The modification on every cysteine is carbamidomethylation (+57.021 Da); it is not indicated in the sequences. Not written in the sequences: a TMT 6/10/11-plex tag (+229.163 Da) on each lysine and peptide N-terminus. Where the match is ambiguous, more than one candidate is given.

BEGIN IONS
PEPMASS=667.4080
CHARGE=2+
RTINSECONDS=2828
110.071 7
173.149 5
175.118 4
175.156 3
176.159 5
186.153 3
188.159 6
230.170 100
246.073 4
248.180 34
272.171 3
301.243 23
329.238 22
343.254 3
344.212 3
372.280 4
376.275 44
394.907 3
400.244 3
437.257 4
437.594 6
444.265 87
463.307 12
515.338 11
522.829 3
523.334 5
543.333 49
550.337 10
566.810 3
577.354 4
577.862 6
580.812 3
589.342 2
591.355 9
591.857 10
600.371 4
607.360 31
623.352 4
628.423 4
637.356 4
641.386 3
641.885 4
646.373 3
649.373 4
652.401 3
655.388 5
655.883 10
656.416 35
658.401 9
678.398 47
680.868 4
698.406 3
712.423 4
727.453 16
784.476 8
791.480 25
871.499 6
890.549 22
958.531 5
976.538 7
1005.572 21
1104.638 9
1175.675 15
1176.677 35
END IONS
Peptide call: VDVIAGSSK 99%
Formula: C53[13C]8H106N12[15N]2O18
Theoretical neutral mass: 1332.8019 Da
Cleavages seen: 8 of 8
Interpreted peaks: {"230.170": "tag ion", "444.265": "b2+", "543.333": "b3+", "678.398": "y5+", "376.275": "y1+", "656.416": "b4+", "607.360": "y4+", "791.480": "y6+", "301.243": "a1+", "329.238": "b1+", "890.549": "y7+", "1005.572": "y8+", "727.453": "b5+", "463.307": "y2+", "515.338": "a3+", "550.337": "y3+", "658.401": "precursor-H2O++", "784.476": "b6+", "871.499": "b7+", "958.531": "b8+", "628.423": "a4+"}

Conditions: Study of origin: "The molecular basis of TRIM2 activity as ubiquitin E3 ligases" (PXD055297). Species listed for the study: Homo sapiens and Mus musculus. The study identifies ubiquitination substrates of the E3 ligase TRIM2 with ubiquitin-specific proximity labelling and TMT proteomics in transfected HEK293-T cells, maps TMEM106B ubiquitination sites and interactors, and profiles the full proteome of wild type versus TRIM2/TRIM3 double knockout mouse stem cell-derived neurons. Recorded for this sample: method: TMT isobaric labelling, high pH reversed-phase fractionation, nanoLC-MS/MS DDA; fraction: fraction 3. Proteins were digested with trypsin. The fragments were produced by HCD.